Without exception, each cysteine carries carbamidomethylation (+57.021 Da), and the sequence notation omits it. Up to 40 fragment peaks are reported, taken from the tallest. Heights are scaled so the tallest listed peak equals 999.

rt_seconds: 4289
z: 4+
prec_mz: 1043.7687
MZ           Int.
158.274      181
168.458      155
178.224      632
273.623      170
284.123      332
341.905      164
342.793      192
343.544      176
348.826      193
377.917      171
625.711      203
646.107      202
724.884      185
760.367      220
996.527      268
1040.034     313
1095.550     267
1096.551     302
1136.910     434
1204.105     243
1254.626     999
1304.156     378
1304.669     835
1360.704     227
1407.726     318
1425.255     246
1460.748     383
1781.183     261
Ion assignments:
1407.726 y14
996.527 y19(2+)
1040.034 y20(2+)
1204.105 y23(2+)
1254.626 y24(2+)
1304.156 y25(2+)
1360.704 y26(2+)
1136.910 y33(3+)
1095.550 y21-NH3(2+)
284.123 b3-H2O
1304.669 y25(2+) iso1
Suggested sequence: ATEYNNAAEAFAAQLVTAEQSVEDLKGLHDQALQAAGQAK - 0.60; another sequence or form - 0.40
Precursor neutral mass: 4171.046 Da

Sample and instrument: The origin of the sample is Mycolicibacterium smegmatis. Sample conditions: material: cells; genotype: CarD-FLAG; treatment: anhydrotetracycline induction; dose: 1 ng/mL anhydrotetracycline; time: stationary phase (24 h); medium: Middlebrook 7H9 with 0.2% glycerol and 0.05% Tween 80; extract: anti-FLAG immunoprecipitation eluate. enzyme=trypsin. MS2 spectra: HCD, acquired on Orbitrap Fusion Lumos.